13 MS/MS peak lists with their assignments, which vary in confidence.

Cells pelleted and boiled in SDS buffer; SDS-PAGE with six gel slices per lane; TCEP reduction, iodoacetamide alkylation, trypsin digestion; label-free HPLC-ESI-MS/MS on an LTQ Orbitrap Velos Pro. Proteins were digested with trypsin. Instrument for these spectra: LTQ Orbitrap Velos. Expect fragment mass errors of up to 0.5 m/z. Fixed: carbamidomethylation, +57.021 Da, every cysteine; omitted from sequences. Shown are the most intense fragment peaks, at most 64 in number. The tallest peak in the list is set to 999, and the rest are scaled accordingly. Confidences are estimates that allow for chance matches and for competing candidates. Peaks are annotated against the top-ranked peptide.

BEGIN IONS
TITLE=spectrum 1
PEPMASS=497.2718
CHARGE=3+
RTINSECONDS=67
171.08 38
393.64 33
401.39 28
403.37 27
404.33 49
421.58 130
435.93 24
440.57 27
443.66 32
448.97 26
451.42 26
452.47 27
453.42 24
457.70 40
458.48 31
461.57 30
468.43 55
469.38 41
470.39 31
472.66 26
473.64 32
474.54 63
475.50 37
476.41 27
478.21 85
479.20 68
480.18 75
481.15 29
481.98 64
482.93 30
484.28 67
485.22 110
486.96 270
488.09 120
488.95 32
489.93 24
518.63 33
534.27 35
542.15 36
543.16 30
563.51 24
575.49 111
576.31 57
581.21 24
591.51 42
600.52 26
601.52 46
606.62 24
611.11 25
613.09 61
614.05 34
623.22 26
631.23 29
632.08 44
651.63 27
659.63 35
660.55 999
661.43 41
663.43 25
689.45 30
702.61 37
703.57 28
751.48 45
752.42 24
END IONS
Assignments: 404.33 y3, 689.45 y6, 575.49 y10++, 421.58 y11+++, 660.55 y12++, 591.51 b6
Likeliest peptide: AVGLLHLPLGDDNR, 0.99

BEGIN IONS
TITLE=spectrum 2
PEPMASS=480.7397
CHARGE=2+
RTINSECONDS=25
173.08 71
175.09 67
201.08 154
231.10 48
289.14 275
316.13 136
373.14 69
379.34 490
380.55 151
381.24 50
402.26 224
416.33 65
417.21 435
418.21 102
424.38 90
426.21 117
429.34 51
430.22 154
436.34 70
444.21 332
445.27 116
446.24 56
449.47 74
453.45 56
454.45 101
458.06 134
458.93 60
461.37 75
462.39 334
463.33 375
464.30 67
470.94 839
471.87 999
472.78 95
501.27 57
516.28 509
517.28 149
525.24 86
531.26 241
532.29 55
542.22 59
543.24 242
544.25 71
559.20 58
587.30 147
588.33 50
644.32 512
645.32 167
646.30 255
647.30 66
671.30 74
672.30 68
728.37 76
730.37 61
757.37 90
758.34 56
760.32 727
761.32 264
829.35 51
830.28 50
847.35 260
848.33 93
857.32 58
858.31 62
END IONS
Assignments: 175.09 y1, 289.14 y2, 402.26 y3, 531.26 y4, 646.30 y5, 760.32 y6, 847.35 y7, 424.38 y7++, 201.08 b2, 430.22 b4, 559.20 b5, 672.30 b6, 829.35 y7-H2O, 542.22 b5-NH3, 173.08 a2, 471.87 precursor-H2O++, 532.29 y4 13C, 647.30 y5 13C, 761.32 y6 13C, 848.33 y7 13C
Likeliest peptide: LSNDELNR, 0.99

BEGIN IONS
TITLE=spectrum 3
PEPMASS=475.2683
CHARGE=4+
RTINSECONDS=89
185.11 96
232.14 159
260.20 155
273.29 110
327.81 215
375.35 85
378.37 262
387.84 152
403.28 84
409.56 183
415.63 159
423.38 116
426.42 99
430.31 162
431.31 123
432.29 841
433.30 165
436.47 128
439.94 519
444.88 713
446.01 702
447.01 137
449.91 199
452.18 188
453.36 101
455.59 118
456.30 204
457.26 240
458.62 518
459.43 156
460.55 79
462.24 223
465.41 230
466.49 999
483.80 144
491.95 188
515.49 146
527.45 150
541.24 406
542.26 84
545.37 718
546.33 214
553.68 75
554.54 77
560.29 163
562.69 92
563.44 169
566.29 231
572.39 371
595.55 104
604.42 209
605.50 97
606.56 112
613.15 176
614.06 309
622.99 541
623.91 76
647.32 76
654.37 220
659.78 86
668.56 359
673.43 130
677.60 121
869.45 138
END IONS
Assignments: 260.20 y2, 375.35 y3, 432.29 y4, 545.37 y5, 273.29 y5++, 673.43 y6, 387.84 y7++, 423.38 y8++, 458.62 y9++, 515.49 y10++, 572.39 y11++, 622.99 y12++, 185.11 b2, 541.24 b6, 654.37 b7, 869.45 b9, 491.95 b10++, 677.60 b14++, 553.68 b12-H2O++, 668.56 b14-H2O++, 433.30 y4 13C, 542.26 b6 13C, 546.33 y5 13C
Likeliest peptide: LAVGEALTNIAATQIGDIK, 0.99

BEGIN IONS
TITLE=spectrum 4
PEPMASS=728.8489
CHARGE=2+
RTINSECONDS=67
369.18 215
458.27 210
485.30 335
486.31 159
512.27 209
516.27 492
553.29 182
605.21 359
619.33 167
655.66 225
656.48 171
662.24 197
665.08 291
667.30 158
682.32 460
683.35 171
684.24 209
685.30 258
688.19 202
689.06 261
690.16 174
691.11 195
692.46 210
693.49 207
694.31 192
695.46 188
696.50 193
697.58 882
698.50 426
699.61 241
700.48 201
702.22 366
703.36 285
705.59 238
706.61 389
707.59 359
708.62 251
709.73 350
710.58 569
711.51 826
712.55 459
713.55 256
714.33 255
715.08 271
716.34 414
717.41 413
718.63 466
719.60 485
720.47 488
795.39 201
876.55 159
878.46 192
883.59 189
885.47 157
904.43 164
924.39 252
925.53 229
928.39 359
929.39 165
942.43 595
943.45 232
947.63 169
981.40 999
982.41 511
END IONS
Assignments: 553.29 y4, 682.32 y5, 795.39 y6, 924.39 y7, 981.40 y8, 662.24 b7, 904.43 b9, 458.27 b5-H2O, 719.60 precursor-H2O++, 683.35 y5 13C, 982.41 y8 13C
Likeliest peptide: GAFSIGEIEQYDK, 0.99

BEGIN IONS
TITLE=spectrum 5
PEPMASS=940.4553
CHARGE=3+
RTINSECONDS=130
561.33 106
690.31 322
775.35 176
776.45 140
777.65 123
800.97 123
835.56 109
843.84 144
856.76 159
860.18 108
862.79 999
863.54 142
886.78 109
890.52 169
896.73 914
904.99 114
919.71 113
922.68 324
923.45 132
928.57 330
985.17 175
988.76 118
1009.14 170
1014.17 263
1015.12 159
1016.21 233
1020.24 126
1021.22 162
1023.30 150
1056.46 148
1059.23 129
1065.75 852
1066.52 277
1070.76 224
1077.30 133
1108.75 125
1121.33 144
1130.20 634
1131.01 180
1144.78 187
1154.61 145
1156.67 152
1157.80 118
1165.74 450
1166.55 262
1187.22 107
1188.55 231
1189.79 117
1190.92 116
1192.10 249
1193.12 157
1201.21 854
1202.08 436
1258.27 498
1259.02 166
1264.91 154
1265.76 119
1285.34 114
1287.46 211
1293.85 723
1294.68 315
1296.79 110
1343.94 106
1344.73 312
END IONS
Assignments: 561.33 y6, 690.31 y7, 1154.61 y11, 1023.30 y19++, 775.35 b8, 1016.21 b19++, 1065.75 b20++, 1130.20 b21++, 1165.74 b22++, 1201.21 b23++, 1258.27 b24++, 1293.85 b25++
Likeliest peptide: SEGPGSFIPAFLDALYHLDVEAANATN, 0.90

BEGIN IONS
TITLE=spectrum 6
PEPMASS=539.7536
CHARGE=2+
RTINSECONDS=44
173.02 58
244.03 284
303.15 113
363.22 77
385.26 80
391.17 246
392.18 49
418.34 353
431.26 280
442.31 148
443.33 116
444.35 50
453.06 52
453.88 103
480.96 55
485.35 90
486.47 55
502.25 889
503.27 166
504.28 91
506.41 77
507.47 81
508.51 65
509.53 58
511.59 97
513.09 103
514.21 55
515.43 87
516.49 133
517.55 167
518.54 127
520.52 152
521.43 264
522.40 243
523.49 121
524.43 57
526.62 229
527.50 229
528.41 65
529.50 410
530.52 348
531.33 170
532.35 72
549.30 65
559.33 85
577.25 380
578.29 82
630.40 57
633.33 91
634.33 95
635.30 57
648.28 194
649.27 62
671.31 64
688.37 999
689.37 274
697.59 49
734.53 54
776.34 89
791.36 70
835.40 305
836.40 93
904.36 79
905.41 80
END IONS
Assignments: 303.15 y2, 431.26 y3, 502.25 y4, 688.37 y5, 835.40 y6, 418.34 y6++, 453.88 y7++, 173.02 b2, 244.03 b3, 391.17 b4, 577.25 b5, 648.28 b6, 776.34 b7, 904.36 b8, 671.31 y5-NH3, 559.33 b5-H2O, 630.40 b6-H2O, 363.22 a4, 549.30 a5, 392.18 b4 13C, 503.27 y4 13C, 578.29 b5 13C, 649.27 b6 13C, 689.37 y5 13C, 836.40 y6 13C
Likeliest peptide: DGAFWAQQR, 0.99

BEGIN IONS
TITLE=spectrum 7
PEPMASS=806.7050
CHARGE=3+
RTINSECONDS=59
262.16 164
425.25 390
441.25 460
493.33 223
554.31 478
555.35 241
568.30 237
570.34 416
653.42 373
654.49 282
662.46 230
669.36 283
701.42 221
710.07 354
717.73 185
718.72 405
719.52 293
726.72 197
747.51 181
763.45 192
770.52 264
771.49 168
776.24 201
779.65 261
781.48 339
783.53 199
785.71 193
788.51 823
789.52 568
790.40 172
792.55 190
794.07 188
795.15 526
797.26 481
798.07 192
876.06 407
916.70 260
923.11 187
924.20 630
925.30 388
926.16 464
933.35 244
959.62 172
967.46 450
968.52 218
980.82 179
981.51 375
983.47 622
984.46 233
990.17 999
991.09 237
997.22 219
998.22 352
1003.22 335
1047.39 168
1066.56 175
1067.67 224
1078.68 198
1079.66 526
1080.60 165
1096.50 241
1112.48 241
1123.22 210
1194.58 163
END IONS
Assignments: 441.25 y3, 570.34 y4, 1067.67 y18++, 718.72 b12++, 923.11 y15-H2O++, 981.51 y16++ or b8
Likeliest peptide: M[+15.9949]HGDVDM[+15.9949]YEVVKAIVEEEHR, 0.55

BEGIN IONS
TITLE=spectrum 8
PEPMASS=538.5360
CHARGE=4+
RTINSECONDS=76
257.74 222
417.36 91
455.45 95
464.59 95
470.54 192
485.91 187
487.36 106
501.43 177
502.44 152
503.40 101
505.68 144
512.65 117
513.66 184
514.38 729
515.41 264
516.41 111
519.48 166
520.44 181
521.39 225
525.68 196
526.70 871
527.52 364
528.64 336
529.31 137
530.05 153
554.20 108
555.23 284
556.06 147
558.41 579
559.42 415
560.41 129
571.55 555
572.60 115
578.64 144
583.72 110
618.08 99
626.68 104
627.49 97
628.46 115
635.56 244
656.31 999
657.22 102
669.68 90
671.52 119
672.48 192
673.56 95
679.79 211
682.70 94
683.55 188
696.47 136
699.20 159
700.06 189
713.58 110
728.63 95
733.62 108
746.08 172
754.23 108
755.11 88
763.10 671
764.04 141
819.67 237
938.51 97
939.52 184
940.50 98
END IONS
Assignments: 417.36 y3, 514.38 y4, 571.55 y10++, 635.56 y11++, 728.63 y12++, 656.31 y16+++, 696.47 b6, 713.58 b12++, 763.10 b13++, 819.67 b14++, 515.41 y4 13C
Likeliest peptide: NALHLFWQDGDKVLPLER, 0.99

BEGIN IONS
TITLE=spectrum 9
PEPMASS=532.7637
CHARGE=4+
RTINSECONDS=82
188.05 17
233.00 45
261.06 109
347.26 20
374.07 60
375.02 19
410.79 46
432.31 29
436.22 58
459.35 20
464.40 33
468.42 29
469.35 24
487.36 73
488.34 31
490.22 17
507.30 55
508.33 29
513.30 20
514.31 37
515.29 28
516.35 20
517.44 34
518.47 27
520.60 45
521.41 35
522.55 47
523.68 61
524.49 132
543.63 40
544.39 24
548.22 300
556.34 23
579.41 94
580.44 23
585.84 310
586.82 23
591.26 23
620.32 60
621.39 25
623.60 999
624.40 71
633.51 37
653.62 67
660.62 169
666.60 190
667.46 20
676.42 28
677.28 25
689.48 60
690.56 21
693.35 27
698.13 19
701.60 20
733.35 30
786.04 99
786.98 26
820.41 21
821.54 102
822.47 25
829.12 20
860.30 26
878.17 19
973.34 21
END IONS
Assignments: 556.34 y4, 693.35 y5, 633.51 y10++, 786.04 y13++, 524.49 y13+++, 821.54 y14++, 548.22 y14+++, 585.84 y15+++, 623.60 y16+++, 666.60 y17+++, 261.06 b2, 374.07 b3, 487.36 b4, 233.00 a2, 375.02 b3 13C, 488.34 b4 13C
Likeliest peptide: MELIAPAHVDNPFHFSFR, 0.99

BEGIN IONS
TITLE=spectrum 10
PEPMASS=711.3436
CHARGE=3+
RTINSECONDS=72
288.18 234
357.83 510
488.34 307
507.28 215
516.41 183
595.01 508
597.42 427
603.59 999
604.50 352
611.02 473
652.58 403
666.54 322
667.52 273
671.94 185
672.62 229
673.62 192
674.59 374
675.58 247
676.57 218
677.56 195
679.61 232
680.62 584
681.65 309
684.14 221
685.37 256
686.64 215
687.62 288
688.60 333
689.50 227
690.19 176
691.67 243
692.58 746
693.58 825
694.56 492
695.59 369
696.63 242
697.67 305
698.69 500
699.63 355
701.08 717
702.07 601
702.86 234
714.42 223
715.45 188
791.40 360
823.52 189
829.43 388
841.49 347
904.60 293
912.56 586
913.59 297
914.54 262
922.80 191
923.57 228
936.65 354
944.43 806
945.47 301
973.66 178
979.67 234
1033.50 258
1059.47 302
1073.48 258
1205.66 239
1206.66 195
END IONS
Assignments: 288.18 y2, 488.34 y4, 714.42 y6, 357.83 y6++, 829.43 y7, 944.43 y8, 1073.48 y9, 611.02 y10++, 936.65 y17++, 841.49 b8, 912.56 b9, 1059.47 b10, 595.01 b11++, 652.58 b12++, 922.80 b17++, 979.67 b18++, 913.59 b9 13C, 945.47 y8 13C
Likeliest peptide: FIGSHLSVAFEDDPEAEIR, 0.99

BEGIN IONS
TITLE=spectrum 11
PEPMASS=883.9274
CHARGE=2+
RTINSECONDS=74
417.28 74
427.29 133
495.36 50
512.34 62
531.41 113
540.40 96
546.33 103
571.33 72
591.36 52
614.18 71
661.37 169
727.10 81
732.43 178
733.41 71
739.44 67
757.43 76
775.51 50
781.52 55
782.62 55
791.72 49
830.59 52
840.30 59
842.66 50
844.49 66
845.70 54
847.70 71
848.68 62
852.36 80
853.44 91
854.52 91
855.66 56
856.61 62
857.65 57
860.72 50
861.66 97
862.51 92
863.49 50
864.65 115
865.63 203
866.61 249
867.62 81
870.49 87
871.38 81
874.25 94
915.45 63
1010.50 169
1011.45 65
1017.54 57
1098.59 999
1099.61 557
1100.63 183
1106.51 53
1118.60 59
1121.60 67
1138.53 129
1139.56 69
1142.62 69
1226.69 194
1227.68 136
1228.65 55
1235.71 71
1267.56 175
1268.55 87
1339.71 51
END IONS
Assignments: 417.28 y4, 546.33 y5, 661.37 y6, 732.43 y7, 1010.50 y9, 1138.53 y10, 1267.56 y11, 757.43 b7, 1106.51 b10, 1121.60 y10-NH3, 739.44 b7-H2O, 870.49 b8-H2O, 1017.54 b9-H2O, 733.41 y7 13C, 1011.45 y9 13C, 1139.56 y10 13C, 1268.55 y11 13C
Likeliest peptide: LTATLEQMFADEGVNK, 0.90

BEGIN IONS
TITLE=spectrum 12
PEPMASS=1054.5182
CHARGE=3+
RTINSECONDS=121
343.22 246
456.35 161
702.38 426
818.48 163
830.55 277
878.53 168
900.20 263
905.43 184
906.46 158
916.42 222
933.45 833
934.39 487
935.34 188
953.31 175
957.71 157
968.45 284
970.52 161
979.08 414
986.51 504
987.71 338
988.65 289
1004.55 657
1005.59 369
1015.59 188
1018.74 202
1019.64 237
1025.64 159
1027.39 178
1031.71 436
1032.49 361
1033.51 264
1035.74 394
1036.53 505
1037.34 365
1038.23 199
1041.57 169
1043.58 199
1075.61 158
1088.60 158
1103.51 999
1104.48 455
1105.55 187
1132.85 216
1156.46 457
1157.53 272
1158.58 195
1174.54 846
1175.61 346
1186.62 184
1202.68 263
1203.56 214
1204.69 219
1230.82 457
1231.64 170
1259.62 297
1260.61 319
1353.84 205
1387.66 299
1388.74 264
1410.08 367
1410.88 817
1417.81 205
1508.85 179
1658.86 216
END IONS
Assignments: 343.22 y3, 456.35 y4, 702.38 y6, 1043.58 y9, 1156.46 y10, 1658.86 y15, 1186.62 y23++, 1031.71 b10, 1088.60 b11, 1202.68 b13, 1174.54 b24++, 1230.82 b25++, 1353.84 b27++, 1410.08 b28++, 1025.64 y9-H2O, 1157.53 y10 13C, 1203.56 b13 13C
Likeliest peptide: SAADAVFQQLGGGDVSGAMQDIDLIMDIPVK, 0.90

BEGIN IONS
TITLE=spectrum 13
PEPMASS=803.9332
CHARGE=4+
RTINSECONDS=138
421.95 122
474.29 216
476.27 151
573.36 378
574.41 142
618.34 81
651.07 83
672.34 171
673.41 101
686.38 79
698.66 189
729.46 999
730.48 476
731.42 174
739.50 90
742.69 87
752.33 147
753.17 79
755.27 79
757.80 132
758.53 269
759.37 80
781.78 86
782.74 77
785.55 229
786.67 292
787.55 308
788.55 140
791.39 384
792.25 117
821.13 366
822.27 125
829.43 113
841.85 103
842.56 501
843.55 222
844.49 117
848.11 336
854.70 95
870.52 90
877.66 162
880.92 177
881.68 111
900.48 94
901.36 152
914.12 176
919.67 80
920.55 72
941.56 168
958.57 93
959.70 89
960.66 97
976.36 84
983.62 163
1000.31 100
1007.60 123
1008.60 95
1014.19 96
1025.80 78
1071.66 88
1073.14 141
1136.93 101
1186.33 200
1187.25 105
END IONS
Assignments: 474.29 y4, 573.36 y5, 672.34 y6, 729.46 y7, 842.56 y8, 421.95 y8++, 941.56 y9, 900.48 y16++, 1007.60 y18++, 870.52 b8, 983.62 b9, 821.13 b15++, 877.66 b16++, 1186.33 b21++, 574.41 y5 13C, 730.48 y7 13C
Likeliest peptide: LQNTISNVLSETLNLLDM[+15.9949]QQVLGVVDALR, 0.30; else LQNTISNVLSETLNLLDM[+15.9949]QQVIGVVDALR, 0.30; else LQNTISNVLSETLNLLDM[+15.9949]QQVLGVVDAIR, 0.30